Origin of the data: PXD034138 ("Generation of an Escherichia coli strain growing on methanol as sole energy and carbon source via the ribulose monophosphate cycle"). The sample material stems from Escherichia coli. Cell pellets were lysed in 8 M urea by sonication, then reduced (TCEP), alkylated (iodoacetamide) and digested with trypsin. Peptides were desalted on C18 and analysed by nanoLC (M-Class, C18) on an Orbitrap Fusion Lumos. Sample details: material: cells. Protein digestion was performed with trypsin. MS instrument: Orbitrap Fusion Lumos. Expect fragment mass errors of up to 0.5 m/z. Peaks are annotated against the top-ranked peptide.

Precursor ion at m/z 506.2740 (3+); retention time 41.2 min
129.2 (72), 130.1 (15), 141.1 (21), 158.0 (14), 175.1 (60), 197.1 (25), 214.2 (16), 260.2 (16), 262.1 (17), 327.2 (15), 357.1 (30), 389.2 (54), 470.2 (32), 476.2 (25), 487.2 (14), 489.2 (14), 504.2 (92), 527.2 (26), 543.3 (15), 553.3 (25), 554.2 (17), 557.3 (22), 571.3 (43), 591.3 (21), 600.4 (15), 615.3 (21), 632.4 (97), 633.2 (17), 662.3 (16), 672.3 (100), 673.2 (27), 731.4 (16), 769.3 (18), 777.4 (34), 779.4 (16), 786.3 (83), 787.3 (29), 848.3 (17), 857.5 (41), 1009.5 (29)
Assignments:
ion	m/z
y1 +R	175.1
y3 +TL	389.2
y4 +D	504.2
y5 +K	632.4
y6 +V	731.4
b2 +GR	214.2
b3 +L	327.2
b5 +TE	557.3
b6 +D	672.3
b7 +N	786.3
y1-17	158.0
b2-17	197.1
y4-17 or y12^3+	487.2
b11^2+ or y5-17	615.3
b6 isotope	673.2
b7 isotope	787.3
ID: GRLTEDNVKDTLR (prob. 0.99)
Molecular formula: C62H109N21O23; Precursor error: -0.2 ppm; Explained intensity: 54%; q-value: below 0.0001; Source protein: Signal recognition particle protein (ffh, P0AGD9); Position in protein: 20-32; Taxon: Escherichia coli